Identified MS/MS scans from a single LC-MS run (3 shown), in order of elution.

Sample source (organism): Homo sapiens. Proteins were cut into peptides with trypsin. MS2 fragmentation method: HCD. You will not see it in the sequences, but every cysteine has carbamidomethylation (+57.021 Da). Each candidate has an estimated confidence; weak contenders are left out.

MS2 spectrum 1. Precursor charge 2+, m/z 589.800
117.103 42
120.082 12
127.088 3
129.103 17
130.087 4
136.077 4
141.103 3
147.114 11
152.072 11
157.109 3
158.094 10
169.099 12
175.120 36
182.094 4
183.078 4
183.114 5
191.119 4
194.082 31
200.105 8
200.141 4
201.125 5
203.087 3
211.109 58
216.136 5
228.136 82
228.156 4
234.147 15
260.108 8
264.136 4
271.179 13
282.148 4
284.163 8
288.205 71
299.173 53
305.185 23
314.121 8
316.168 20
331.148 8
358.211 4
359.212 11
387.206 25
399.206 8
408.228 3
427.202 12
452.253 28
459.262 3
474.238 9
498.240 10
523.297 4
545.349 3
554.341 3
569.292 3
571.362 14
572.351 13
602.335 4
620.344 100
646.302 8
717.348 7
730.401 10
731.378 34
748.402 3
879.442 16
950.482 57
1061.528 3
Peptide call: VQAMQPAFASK isolated at M+1 (0.90)
Mods: none | Share of listed intensity explained: 63%
Peak identities: y(6) = 620.34, b(2) = 228.14, b(2)-NH3 = 211.11, y(9) = 950.48, b(3) = 299.17, y(7)-NH3 = 731.38, y(4) = 452.25, internal-PAFA = 387.21, y(3) = 305.19, internal-PAF = 316.17, y(1)-H2O = 129.10, y(8) = 879.44, y(2) = 234.15, a(3) = 271.18, internal-PA = 169.10, immonium F = 120.08, y(1) = 147.11, internal-PAFAS = 474.24, internal-QAM = 331.15, internal-MQ = 260.11, internal-QA = 200.11, y(2)-H2O = 216.14, y(6)-H2O = 602.34, a(2) = 200.14, b(3)-NH3 = 282.15, y(1)-NH3 = 130.09, internal-AM = 203.09, internal-PA-CO = 141.10, y(7) = 748.40

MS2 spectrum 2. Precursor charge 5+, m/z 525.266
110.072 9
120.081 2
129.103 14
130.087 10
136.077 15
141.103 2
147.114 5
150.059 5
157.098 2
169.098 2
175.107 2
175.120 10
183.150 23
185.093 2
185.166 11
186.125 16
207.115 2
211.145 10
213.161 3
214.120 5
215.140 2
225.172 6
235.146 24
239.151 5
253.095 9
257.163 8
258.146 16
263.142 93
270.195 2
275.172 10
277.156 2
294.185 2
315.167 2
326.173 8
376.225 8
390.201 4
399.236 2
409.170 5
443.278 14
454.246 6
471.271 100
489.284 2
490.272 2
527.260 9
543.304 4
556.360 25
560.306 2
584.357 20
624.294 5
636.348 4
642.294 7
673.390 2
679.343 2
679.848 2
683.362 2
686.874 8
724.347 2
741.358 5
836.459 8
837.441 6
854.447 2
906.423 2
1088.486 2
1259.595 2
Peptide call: RISNIPLDSETHNYQIVN(+0.98)HDQK (0.99)
Mods: deamidation on N18 | Share of listed intensity explained: 49%
Peak identities: b(4) = 471.27, a(5) = 556.36, b(5) = 584.36, y(2)-NH3 = 258.15, immonium Y = 136.08, a(4) = 443.28, y(1)-H2O = 129.10, y(1)-NH3 = 130.09, y(2) = 275.17, y(4) = 527.26, immonium H = 110.07, y(2)-H2O = 257.16, internal-PLD = 326.17, y(5) = 642.29, b(4)-NH3 = 454.25, y(6) = 741.36, y(1) = 147.11, y(3) = 390.20, y(7) = 854.45, b(9)-NH3²⁺ = 490.27, b(2) = 270.20, y(10) = 1259.60, internal-ISN = 315.17

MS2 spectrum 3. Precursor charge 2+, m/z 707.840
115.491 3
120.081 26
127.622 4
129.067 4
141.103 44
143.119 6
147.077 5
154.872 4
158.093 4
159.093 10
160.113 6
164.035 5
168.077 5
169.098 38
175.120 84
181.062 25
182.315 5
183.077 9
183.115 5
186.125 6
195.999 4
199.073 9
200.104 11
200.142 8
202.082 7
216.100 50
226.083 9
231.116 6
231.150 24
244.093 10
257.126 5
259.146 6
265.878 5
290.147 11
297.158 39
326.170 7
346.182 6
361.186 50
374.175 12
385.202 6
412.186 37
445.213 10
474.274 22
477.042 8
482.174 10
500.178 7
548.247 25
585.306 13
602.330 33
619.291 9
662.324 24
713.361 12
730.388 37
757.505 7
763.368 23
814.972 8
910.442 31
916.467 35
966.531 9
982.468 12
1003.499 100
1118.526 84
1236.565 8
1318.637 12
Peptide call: PAQN(+0.98)SWQQLADR (0.99)
Mods: deamidation on N4 | Share of listed intensity explained: 63%
Peak identities: y(8) = 1003.50, y(9) = 1118.53, y(1) = 175.12, y(3) = 361.19, internal-QN(+0.98)-CO = 216.10, a(2) = 141.10, b(3) = 297.16, b(2) = 169.10, y(6) = 730.39, b(4) = 412.19, y(7) = 916.47, y(5) = 602.33, y(4) = 474.27, y(5)-NH3 = 585.31, y(6)-NH3 = 713.36, y(2) = 290.15, internal-AQ = 200.10, internal-QN(+0.98) = 244.09, immonium W = 159.09, internal-QQ = 257.13, y(1)-NH3 = 158.09